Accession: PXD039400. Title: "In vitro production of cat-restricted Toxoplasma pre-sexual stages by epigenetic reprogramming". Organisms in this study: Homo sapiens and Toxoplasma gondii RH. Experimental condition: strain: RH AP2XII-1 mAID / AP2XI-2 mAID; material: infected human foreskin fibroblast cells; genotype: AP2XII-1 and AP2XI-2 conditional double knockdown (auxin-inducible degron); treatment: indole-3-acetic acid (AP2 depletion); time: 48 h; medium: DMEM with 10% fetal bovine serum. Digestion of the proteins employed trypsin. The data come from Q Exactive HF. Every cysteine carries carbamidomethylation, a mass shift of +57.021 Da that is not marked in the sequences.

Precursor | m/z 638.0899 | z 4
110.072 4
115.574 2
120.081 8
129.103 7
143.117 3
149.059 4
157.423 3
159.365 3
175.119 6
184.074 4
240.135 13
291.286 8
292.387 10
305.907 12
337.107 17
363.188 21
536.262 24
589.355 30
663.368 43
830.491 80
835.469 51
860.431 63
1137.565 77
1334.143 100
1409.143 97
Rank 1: [Gln->pyro-Glu]-QKVEEELNKICHDILQLLTDK
Assignment confidence: 90%
Calculated mass: 2548.3207 Da
Precursor error: +3.8 ppm
Matched intensity: 35%
Bonds covered: 5 of 20
Protein match: 14-3-3 protein (BN1205_049880, B9Q0N7)
Residues whose order the peaks leave open: Q1-K2, V3-D13, L15-Q16, T19-K21
Matched peaks: y7 830.491, b14(2+) 860.431, y5 589.355, b13(3+) 536.262, y3 363.188, b2 240.135, y1-18 129.103, immonium H 110.072